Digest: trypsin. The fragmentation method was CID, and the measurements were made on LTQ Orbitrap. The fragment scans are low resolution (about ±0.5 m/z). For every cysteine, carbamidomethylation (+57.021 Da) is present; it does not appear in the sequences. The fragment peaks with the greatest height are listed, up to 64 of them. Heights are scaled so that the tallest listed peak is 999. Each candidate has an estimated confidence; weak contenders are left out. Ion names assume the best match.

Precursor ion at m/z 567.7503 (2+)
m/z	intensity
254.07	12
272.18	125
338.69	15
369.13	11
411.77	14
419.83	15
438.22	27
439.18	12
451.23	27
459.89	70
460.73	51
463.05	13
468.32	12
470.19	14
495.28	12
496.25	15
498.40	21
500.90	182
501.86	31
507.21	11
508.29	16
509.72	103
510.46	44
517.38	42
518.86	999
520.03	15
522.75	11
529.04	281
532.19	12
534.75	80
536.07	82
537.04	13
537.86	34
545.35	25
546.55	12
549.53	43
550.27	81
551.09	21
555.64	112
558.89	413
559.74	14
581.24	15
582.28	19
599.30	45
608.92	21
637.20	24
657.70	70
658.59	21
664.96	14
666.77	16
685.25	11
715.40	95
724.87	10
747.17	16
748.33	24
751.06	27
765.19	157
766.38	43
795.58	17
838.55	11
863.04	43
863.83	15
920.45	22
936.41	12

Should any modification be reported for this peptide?
Yes. Modification(s): phosphorylation on S8.

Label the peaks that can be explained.
prec-H3PO4++ 518.86; prec-H2O++ 558.89; y6 or b8-H3PO4 765.19; y2 272.18; y4 536.07; b6 599.30; b8 863.04; y9++ 517.38; y4-H3PO4 438.22; y6-NH3 748.33; y5 637.20; y4 iso1 537.04

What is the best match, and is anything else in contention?
  TPGNQTPS[+79.9663]PR: secure